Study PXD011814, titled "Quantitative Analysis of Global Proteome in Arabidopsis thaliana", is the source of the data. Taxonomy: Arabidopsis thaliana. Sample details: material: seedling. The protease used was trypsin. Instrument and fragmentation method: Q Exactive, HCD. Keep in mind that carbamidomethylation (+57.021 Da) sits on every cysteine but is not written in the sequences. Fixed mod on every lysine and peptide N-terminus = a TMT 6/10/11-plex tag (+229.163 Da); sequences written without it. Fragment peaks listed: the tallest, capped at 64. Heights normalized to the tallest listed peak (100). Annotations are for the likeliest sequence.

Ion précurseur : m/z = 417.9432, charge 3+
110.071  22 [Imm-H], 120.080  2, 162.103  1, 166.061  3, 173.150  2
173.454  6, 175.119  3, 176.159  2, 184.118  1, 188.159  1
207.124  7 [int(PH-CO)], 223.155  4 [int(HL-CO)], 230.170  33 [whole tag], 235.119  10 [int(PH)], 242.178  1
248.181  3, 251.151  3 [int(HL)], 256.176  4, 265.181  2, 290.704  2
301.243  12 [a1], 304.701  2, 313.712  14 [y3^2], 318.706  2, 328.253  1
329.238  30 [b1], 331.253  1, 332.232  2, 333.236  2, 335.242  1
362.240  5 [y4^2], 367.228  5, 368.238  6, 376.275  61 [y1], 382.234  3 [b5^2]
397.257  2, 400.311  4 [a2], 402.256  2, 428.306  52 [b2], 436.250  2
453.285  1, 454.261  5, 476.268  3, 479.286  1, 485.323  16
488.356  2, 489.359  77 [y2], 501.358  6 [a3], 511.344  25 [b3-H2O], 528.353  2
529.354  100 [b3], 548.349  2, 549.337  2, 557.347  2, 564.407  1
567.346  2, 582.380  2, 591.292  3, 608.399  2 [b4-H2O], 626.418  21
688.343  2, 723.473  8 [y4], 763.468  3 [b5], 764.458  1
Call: VVTPHLK
Conf.: almost certain
Formula: C53[13C]8H104N12[15N]2O13
Calculated mass: 1250.8116 Da
Precursor mass error: -3.1 ppm
Explained intensity: 78%
Measured neutral mass: 1250.808 Da